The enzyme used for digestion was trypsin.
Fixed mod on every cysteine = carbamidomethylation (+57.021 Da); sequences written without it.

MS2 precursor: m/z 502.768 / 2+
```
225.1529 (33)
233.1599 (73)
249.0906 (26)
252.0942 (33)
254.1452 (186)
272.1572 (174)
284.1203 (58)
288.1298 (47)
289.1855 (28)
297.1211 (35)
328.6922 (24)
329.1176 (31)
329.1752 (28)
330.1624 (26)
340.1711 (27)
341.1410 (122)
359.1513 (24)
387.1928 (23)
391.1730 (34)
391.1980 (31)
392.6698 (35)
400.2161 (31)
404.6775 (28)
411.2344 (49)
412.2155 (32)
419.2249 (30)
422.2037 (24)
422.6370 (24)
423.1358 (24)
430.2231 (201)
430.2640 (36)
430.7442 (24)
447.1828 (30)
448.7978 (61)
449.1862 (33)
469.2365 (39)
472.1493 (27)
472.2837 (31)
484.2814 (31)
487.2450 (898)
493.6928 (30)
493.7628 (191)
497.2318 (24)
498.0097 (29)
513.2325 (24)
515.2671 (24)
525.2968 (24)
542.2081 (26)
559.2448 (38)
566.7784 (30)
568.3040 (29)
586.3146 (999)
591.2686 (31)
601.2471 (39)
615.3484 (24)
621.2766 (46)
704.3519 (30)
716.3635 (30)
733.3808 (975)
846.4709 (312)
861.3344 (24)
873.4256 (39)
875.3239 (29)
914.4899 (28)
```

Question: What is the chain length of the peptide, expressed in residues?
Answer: A total of 10 residues.

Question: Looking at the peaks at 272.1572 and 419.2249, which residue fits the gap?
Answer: The gap equals 147.0677 and corresponds to phenylalanine (F), which has a residue mass of 147.0684.

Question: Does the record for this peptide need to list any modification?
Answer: No modification to report.

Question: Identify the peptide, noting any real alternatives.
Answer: GTLFVGPGEK
Reliability: 0.99

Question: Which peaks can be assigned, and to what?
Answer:
  430.2231 y4
  487.2450 y5
  586.3146 y6
  733.3808 y7
  846.4709 y8
  272.1572 b3
  419.2249 b4
  412.2155 y4-H2O
  469.2365 y5-H2O
  568.3040 y6-H2O
  716.3635 y7-NH3
  254.1452 b3-H2O
  493.7628 prec-H2O^2
  284.1203 PGE internal
  341.1410 GPGE internal

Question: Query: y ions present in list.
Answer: y4, y5, y6, y7 and y8.

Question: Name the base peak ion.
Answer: The signal at m/z 586.3146 is annotated y6: the last 6 residues (VGPGEK), charge 1+.

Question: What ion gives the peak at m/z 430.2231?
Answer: The peak at m/z 430.2231 is y4: the last 4 residues (PGEK), charge 1+.